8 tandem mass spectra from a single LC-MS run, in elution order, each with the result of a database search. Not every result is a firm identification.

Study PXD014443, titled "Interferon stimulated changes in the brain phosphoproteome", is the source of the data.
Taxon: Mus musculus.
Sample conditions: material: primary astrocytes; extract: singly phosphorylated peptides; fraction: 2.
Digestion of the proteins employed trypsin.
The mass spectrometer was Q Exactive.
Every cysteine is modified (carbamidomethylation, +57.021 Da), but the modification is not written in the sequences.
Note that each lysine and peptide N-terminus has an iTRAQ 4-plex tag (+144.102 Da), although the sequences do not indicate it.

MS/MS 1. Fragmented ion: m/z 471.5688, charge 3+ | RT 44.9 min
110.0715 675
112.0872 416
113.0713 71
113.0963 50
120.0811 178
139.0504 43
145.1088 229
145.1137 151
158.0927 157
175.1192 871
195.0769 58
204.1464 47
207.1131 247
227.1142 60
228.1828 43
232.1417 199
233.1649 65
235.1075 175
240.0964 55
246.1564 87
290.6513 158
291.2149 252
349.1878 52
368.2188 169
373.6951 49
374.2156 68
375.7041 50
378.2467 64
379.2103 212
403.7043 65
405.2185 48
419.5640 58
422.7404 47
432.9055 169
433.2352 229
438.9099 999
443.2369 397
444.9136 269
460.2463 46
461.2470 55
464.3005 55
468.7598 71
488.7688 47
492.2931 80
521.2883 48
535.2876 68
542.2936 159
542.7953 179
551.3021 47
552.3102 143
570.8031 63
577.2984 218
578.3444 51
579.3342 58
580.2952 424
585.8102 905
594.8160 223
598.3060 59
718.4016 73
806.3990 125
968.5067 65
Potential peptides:
- SFISRHS[Phospho]QAR (high)
Modifications: phosphorylation on S7
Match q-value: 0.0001
Observed mass: 1411.685 Da
Annotation:
  110.0715 imm. H
  112.0872 imm. R-17
  120.0811 imm. F
  145.1088 whole tag
  158.0927 y1-17
  175.1192 y1
  204.1464 a1
  232.1417 b1
  246.1564 y2
  290.6513 y5-98^2
  368.2188 b5^2
  374.2156 y3
  379.2103 b2
  438.9099 prec-98^3
  443.2369 y4-98
  464.3005 a3
  468.7598 y8-98^2
  492.2931 b3
  535.2876 b8-98^2
  542.2936 y9-98^2
  542.7953 y9-98^2+i
  570.8031 b9-98^2
  580.2952 y5-98
  718.4016 b5-17

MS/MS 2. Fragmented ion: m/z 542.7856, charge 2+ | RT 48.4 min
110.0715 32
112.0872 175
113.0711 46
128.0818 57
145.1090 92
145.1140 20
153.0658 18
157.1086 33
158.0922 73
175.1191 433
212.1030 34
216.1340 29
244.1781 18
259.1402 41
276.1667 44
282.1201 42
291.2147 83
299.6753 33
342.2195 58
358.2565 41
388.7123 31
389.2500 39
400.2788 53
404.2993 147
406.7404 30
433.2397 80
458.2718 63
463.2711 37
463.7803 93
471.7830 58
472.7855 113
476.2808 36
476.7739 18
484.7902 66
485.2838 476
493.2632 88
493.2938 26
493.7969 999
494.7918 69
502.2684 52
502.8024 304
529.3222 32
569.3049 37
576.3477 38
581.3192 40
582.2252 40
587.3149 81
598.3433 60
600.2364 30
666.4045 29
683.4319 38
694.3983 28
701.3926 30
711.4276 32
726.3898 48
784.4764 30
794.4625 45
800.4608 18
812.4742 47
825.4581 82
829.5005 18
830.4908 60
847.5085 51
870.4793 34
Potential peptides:
- VRES[Phospho]ITR (very high)
Modifications: phosphorylation on S4
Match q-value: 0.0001
Observed mass: 1083.557 Da
Annotation:
  112.0872 imm. R-17
  145.1090 whole tag
  157.1086 y1-18
  158.0922 y1-17
  175.1191 y1
  244.1781 b1
  259.1402 y2-17
  276.1667 y2
  299.6753 b4-98^2
  389.2500 y3
  400.2788 b2
  406.7404 b6-98^2
  458.2718 y4-98
  493.7969 prec-98^2
  529.3222 b3
  587.3149 y5-98
  598.3433 b4-98
  711.4276 b5-98
  812.4742 b6-98

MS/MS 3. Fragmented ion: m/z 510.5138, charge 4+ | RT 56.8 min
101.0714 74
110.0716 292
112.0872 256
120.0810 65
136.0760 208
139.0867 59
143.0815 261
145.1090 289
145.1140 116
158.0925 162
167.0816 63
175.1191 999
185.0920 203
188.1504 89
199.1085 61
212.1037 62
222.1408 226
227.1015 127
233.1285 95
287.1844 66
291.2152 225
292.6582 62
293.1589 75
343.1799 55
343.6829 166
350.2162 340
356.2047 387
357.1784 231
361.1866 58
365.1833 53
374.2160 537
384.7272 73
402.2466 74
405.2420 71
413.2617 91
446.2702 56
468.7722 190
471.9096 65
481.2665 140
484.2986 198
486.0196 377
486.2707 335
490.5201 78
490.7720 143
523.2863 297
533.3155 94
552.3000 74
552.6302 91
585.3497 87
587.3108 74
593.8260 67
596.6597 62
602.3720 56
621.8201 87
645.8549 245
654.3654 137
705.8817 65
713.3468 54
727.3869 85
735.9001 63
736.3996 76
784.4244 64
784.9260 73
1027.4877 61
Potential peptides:
- AASPYSQRPAS[Phospho]PTAVRR (very high)
Modifications: phosphorylation on S11
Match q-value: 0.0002
Observed mass: 2038.026 Da
Annotation:
  101.0714 imm. Q
  112.0872 imm. R-17
  136.0760 imm. Y
  145.1090 whole tag
  158.0925 y1-17
  167.0816 internal-SP-18
  175.1191 y1
  185.0920 internal-SP
  188.1504 a1
  199.1085 internal-PT
  287.1844 b2
  350.2162 y6^2
  356.2047 b3-18
  374.2160 b3
  384.7272 y7-98^2
  413.2617 y3-17
  468.7722 y9-98^2
  484.2986 y4-17
  486.0196 prec-98^4
  486.2707 prec-98^4+i
  585.3497 y5-17
  587.3108 b10^2
  602.3720 y5
  621.8201 b11-98^2
  654.3654 y12-98^2
  735.9001 y13-98^2
  736.3996 y13-98^2+i
  784.4244 y14-98^2
  784.9260 y14-98^2+i

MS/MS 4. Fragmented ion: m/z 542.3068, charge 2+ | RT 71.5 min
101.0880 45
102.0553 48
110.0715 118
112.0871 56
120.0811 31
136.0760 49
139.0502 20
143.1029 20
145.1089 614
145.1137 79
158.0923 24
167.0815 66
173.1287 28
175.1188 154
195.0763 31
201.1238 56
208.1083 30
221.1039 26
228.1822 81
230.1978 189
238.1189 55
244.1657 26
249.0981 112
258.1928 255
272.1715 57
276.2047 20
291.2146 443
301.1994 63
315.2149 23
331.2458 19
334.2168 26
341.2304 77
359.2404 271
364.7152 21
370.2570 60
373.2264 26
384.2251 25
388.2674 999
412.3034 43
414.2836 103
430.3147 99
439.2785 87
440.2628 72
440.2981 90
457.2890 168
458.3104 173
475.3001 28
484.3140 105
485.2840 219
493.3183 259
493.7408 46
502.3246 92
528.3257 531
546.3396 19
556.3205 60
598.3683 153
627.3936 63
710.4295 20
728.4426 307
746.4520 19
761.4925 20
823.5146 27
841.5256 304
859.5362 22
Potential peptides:
- LTVAS[Phospho]PK (very high)
Modifications: phosphorylation on S5
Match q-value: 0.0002
Observed mass: 1082.599 Da
Annotation:
  145.1089 whole tag
  173.1287 internal-TV-28
  201.1238 internal-TV
  230.1978 a1
  258.1928 b1
  291.2146 y1
  331.2458 a2
  341.2304 b2-18
  359.2404 b2
  370.2570 y2-18
  388.2674 y2
  430.3147 a3
  440.2981 b3-18
  457.2890 y3-98
  458.3104 b3
  493.3183 prec-98^2
  528.3257 y4-98
  598.3683 b5-98
  627.3936 y5-98
  728.4426 y6-98

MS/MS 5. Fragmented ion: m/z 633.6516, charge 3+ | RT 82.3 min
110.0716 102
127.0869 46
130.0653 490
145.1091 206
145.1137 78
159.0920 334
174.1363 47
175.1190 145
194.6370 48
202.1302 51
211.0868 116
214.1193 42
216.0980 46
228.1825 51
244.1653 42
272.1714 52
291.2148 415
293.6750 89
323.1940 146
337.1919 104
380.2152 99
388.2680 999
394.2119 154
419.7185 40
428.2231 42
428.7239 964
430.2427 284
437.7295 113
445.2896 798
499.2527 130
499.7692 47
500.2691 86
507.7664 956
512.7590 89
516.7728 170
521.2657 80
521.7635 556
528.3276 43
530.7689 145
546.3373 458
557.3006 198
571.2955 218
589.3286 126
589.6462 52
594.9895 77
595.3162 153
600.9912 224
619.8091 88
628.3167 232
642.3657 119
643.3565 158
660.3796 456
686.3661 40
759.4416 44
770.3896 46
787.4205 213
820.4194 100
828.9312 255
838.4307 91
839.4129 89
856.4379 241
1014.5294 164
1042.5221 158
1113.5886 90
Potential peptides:
- GLDRSNS[Phospho]WVNTGPK (very high)
Modifications: phosphorylation on S7
Observed mass: 1897.933 Da
Annotation:
  145.1091 whole tag
  159.0920 imm. W
  174.1363 a1
  194.6370 y2^2
  202.1302 b1
  214.1193 internal-VN
  216.0980 internal-NT
  291.2148 y1
  293.6750 b4^2
  337.1919 b5^2
  388.2680 y2
  394.2119 b6^2
  428.7239 b7-98^2
  430.2427 b3
  445.2896 y3
  521.7635 b8-98^2
  528.3276 y4-18
  546.3373 y4
  571.2955 b9-98^2
  600.9912 prec-98^3
  628.3167 b10-98^2
  642.3657 y5-18
  643.3565 y5-17
  660.3796 y5
  686.3661 y11-98^2
  759.4416 y6
  770.3896 b6-17
  787.4205 b6
  856.4379 b7-98
  1042.5221 b8-98

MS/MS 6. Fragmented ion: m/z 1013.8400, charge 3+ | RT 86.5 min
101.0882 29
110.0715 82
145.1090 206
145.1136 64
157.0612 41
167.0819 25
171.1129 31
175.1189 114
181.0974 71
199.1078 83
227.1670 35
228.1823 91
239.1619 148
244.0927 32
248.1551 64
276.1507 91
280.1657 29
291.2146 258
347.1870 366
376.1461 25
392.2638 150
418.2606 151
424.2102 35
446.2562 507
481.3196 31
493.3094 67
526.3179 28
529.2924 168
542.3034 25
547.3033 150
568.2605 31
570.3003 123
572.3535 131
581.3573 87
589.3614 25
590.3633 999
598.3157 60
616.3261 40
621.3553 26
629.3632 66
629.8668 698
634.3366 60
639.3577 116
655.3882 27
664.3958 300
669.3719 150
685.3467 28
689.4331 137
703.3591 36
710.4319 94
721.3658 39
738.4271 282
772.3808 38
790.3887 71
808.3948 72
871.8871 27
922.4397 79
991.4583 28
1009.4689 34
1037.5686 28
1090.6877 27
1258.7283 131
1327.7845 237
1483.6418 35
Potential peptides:
- MAVTSSSGGSSGSSSSIPS[Phospho]AEKVPTTK (high)
Modifications: phosphorylation on S19
Observed mass: 3038.498 Da
Annotation:
  145.1090 whole tag
  171.1129 internal-AV
  181.0974 internal-PT-18
  199.1078 internal-PT
  248.1551 a1
  276.1507 b1
  291.2146 y1
  347.1870 b2
  392.2638 y2
  418.2606 a3
  446.2562 b3
  481.3196 y6^2
  493.3094 y3
  529.2924 b4-18
  547.3033 b4
  572.3535 y4-18
  581.3573 y8^2
  590.3633 y4
  616.3261 b5-18
  634.3366 b5
  664.3958 y10-98^2
  689.4331 y5
  703.3591 b6-18
  721.3658 b6
  790.3887 b7-18
  808.3948 b7
  922.4397 b9
  991.4583 b10-18
  1009.4689 b10
  1090.6877 y7
  1327.7845 y10-98
  1483.6418 b16-18

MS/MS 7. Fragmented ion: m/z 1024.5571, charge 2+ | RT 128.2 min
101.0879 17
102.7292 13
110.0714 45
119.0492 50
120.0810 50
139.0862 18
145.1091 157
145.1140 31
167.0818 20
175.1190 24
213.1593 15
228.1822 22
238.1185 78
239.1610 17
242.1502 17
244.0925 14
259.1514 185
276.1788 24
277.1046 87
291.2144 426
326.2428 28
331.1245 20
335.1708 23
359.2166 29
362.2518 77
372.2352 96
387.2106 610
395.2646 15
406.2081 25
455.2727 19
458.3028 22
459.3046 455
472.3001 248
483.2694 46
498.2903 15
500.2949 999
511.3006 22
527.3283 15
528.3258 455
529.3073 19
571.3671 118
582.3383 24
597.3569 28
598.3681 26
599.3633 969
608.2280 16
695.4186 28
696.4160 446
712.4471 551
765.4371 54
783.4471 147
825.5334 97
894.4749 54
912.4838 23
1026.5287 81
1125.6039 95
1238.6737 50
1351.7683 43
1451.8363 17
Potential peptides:
- NQLVLIVNESPAS[Phospho]PAK (very high)
Modifications: phosphorylation on S13
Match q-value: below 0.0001
Observed mass: 2047.100 Da
Annotation:
  145.1091 whole tag
  213.1593 internal-LV
  242.1502 internal-QL
  244.0925 internal-NE
  259.1514 b1
  291.2144 y1
  326.2428 internal-LVL
  331.1245 internal-NES
  359.2166 a2
  362.2518 y2
  387.2106 b2
  459.3046 y3
  472.3001 a3
  483.2694 b3-17
  500.2949 b3
  528.3258 y4-98
  571.3671 a4
  582.3383 b4-17
  599.3633 b4
  695.4186 b5-17
  696.4160 y6-98
  712.4471 b5
  783.4471 y7-98
  825.5334 b6
  912.4838 y8-98
  1026.5287 y9-98
  1125.6039 y10-98
  1351.7683 b11

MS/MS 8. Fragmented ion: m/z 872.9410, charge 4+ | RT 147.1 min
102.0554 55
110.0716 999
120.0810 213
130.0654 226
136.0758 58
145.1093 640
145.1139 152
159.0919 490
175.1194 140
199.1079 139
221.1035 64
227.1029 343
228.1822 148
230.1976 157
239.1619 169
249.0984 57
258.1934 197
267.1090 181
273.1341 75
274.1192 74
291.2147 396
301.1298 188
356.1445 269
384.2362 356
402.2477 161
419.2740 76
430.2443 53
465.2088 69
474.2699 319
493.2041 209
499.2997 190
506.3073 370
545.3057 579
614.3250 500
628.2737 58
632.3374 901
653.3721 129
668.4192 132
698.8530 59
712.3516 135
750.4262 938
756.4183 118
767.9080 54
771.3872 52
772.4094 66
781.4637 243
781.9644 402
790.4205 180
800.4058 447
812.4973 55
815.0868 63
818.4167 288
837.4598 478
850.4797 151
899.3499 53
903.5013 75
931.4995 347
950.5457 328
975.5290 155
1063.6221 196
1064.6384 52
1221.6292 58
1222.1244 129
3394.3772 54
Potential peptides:
- ISEASWLPEEHYSSS[Phospho]PEKILSPFSQK (low)
- ISEASWLPEEHYS[Phospho]SSPEKILSPFSQK (very low)
- ISEASWLPEEHYSS[Phospho]SPEKILSPFSQK (very low)
- ISEASWLPEEHY[Phospho]SSSPEKILSPFSQK (very low)
Observed mass: 3487.735 Da
Annotation (top candidate):
  102.0554 imm. E
  110.0716 imm. H
  120.0810 imm. F
  136.0758 imm. Y
  145.1093 whole tag
  159.0919 imm. W
  199.1079 internal-PE-28
  227.1029 internal-PE
  230.1976 a1
  249.0984 internal-EH-18
  258.1934 b1
  267.1090 internal-EH
  273.1341 internal-HY-28
  274.1192 internal-SW
  291.2147 y1
  301.1298 internal-HY
  356.1445 internal-PEE
  402.2477 y2-17
  419.2740 y2
  474.2699 b3
  493.2041 internal-PEEH
  499.2997 internal-PEK
  506.3073 y3
  545.3057 b4
  614.3250 b5-18
  632.3374 b5
  653.3721 y4
  668.4192 y9^2
  712.3516 b11^2
  750.4262 y5
  781.4637 y11^2
  781.9644 y11^2+i
  790.4205 a6
  800.4058 b6-18
  812.4973 internal-PEKILS
  818.4167 b6
  837.4598 y6
  903.5013 a7
  931.4995 b7
  950.5457 y7
  1063.6221 y8